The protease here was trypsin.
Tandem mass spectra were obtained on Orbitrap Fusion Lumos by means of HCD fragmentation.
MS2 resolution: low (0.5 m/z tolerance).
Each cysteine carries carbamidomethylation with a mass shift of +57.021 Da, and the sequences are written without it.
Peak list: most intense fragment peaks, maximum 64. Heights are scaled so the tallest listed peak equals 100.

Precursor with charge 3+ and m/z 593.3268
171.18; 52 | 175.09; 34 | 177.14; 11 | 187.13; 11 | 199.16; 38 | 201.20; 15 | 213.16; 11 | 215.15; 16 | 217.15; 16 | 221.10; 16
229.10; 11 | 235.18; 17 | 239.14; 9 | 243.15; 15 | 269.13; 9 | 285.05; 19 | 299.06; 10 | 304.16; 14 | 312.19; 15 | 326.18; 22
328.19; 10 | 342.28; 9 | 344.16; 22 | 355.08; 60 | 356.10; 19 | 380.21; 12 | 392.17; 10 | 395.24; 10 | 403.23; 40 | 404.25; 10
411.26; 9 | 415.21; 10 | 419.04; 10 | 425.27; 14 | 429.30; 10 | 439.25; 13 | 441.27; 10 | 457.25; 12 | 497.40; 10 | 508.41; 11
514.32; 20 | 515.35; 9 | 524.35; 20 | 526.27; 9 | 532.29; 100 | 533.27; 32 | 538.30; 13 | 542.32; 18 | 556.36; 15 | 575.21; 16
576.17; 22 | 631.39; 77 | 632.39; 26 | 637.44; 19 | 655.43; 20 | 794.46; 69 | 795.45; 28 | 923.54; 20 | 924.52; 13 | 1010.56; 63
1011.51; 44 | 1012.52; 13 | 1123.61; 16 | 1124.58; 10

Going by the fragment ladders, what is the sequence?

With a charge of 3+, the precursor at m/z 593.3268 amounts to 1776.959 Da as a neutral molecule.

y series read C-terminus first; origin at water plus a proton (19.018):
y1 175.09: +156.07 = R
y2 304.16: +129.07 = E
y3 403.23: +99.07 = V
y4 532.29: +129.06 = E
y5 631.39: +99.10 = V
y6 794.46: +163.07 = Y
y7 923.54: +129.08 = E
y8 1010.56: +87.02 = S
y9 1123.61: +113.05 = L/I
From the final y ion to the whole peptide (MH+): 654.36 = unidentified residues

b fragments, read from the N-terminus, starting with one proton (1.007):
b2 199.16: +198.15 = a mass that would fit P + T, or V + V
b3 312.19: +113.03 = L/I
b4 441.27: +129.08 = E
b5 542.32: +101.05 = T
b6 655.43: +113.11 = L/I

These steps get as far as (198.15 Da)LETLLSEYVEVER, leaving the gaps open. Leu and Ile weigh the same, so both are written L.

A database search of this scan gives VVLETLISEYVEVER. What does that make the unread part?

198.15: VV, 198.137 by calculation
The peptide's calculated mass is 1776.951 Da.

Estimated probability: 99%
Interpreted peaks:
y1	175.09
y2	304.16
y3	403.23
y4	532.29
y5	631.39
y6	794.46
y7	923.54
y8	1010.56
y9	1123.61
b2	199.16
b3	312.19
b4	441.27
b5	542.32
b6	655.43
b5-18	524.35
b6-18	637.44
a2	171.18
y4-18 or a5	514.32
y3 13C	404.25
y4 13C	533.27
y5 13C	632.39
y6 13C	795.45
y7 13C	924.52
y8 13C	1011.51
y9 13C	1124.58